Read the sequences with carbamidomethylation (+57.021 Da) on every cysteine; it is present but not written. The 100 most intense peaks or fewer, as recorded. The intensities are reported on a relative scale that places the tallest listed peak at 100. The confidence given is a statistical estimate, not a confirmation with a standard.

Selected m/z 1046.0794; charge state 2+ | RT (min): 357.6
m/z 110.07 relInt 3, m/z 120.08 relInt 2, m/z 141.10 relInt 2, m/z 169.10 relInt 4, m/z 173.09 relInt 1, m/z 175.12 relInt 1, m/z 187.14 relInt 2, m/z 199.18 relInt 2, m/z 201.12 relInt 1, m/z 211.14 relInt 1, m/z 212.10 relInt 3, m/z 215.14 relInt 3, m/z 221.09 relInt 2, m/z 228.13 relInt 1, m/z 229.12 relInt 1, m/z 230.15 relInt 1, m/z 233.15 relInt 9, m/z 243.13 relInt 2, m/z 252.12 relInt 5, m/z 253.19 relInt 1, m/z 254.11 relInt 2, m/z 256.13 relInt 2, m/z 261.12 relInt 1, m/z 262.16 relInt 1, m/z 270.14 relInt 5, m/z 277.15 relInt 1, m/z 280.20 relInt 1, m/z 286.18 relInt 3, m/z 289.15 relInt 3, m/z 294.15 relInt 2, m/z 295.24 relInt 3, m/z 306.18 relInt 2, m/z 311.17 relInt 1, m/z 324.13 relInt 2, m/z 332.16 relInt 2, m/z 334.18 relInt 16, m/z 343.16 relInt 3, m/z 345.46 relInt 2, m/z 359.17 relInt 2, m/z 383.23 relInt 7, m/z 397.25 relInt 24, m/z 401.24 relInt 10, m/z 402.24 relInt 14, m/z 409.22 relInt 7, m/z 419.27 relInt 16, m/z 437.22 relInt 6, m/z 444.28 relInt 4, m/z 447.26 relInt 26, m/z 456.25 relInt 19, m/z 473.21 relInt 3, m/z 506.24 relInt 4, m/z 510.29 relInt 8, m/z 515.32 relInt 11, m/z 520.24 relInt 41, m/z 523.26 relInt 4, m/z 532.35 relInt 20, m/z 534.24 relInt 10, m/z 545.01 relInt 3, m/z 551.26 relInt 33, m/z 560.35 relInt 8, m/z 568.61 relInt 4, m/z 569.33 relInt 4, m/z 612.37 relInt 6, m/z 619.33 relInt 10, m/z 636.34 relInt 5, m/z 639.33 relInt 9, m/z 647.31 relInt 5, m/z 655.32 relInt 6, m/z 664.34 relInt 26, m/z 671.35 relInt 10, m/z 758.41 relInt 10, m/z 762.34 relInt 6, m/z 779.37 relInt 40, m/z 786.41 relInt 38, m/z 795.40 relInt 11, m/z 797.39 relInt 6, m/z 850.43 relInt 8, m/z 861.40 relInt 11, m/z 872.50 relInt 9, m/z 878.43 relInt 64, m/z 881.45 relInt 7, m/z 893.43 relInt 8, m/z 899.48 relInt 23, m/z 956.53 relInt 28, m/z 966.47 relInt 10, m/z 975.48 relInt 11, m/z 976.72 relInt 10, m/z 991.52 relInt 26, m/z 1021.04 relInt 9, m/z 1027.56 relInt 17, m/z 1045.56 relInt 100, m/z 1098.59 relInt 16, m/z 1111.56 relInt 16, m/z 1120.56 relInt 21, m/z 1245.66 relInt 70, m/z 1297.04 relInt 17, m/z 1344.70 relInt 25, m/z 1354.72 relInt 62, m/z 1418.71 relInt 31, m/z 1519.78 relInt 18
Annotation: y12-CH4SO (1354.72), y4 (520.24), y12 (1418.71), b4 (447.26), a5 (532.35), y4-CH4SO (456.25), b3 (334.18), a4 (419.27), b5 (560.35), y5-CH4SO (569.33), y2 (294.15), F immonium (120.08), b2 (221.09), a3 (306.18), y2-CH4SO (230.15)
Candidate sequences: {"YGIILLPEGLIEFIPEM[+15.9949]K": "90%"}
Calculated mass: 2090.1374 Da | Backbone bonds with an ion: 7 of 17 | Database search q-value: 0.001 | Source protein: Probable ATP-dependent 6-phosphofructokinase (BN1205_090400, B6KFH7) | Location: 459-476 | Protein's organism: Toxoplasma gondii

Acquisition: The study's record names Homo sapiens and Toxoplasma gondii RH. Sample conditions: strain: RH AP2XII-1 mAID / AP2XI-2 mAID; material: infected human foreskin fibroblast cells; genotype: AP2XII-1 and AP2XI-2 conditional double knockdown (auxin-inducible degron); treatment: indole-3-acetic acid (AP2 depletion); time: 48 h; medium: DMEM with 10% fetal bovine serum. Proteins were proteolysed with trypsin. Instrument for these spectra: Q Exactive HF.